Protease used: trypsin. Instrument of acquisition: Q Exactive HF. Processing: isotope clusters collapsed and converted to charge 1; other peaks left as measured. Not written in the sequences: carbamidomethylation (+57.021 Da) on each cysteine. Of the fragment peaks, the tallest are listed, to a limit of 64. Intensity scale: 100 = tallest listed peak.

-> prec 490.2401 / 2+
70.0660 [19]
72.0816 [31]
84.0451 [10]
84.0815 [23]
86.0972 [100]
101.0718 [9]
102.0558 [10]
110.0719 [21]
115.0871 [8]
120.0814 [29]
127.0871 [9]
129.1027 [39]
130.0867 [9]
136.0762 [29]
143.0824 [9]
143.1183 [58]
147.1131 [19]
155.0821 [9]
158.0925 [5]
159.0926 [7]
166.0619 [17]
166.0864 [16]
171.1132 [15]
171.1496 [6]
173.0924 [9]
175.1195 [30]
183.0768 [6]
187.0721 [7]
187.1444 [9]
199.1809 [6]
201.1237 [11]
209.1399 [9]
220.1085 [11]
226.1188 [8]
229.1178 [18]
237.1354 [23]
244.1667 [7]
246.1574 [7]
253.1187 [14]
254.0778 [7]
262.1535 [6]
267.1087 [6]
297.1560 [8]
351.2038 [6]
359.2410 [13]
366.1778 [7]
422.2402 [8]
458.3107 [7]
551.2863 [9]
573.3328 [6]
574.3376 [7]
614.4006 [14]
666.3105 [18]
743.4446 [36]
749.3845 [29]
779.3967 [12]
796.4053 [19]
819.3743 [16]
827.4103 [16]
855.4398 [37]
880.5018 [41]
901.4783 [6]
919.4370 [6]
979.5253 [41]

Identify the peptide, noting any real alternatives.
  EALDEAGFK (prob. 0.99)

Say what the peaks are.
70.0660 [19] ?
72.0816 [31] ?
84.0451 [10] immonium E-H2O
84.0815 [23] immonium K-NH3
86.0972 [100] immonium L/I
101.0718 [9] ?
102.0558 [10] a1
110.0719 [21] ?
115.0871 [8] ?
120.0814 [29] immonium F
127.0871 [9] ?
129.1027 [39] y1-H2O
130.0867 [9] y1-NH3
136.0762 [29] ?
143.0824 [9] ?
143.1183 [58] ?
147.1131 [19] y1
155.0821 [9] ?
158.0925 [5] ?
159.0926 [7] ?
166.0619 [17] ?
166.0864 [16] ?
171.1132 [15] ?
171.1496 [6] ?
173.0924 [9] a2
175.1195 [30] ?
183.0768 [6] b2-H2O
187.0721 [7] ?
187.1444 [9] ?
199.1809 [6] ?
201.1237 [11] ?
209.1399 [9] ?
220.1085 [11] ?
226.1188 [8] ?
229.1178 [18] ?
237.1354 [23] ?
244.1667 [7] ?
246.1574 [7] ?
253.1187 [14] ?
254.0778 [7] ?
262.1535 [6] ?
267.1087 [6] ?
297.1560 [8] ?
351.2038 [6] y3
359.2410 [13] ?
366.1778 [7] ?
422.2402 [8] y4
458.3107 [7] ?
551.2863 [9] y5
573.3328 [6] ?
574.3376 [7] ?
614.4006 [14] ?
666.3105 [18] y6
743.4446 [36] ?
749.3845 [29] ?
779.3967 [12] y7
796.4053 [19] ?
819.3743 [16] ?
827.4103 [16] ?
855.4398 [37] ?
880.5018 [41] ?
901.4783 [6] ?
919.4370 [6] ?
979.5253 [41] ?

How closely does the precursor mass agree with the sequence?
Taking 490.2402 as the calculated m/z, the error equals -0.2 ppm.

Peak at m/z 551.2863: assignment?
The ion y5 gives the peak at m/z 551.2863; it corresponds to the last 5 residues (EAGFK), charge 1+.

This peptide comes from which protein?
Dihydrodipicolinate synthase (SMACR_06596, A0A8S8ZZ58), residues 83 to 91.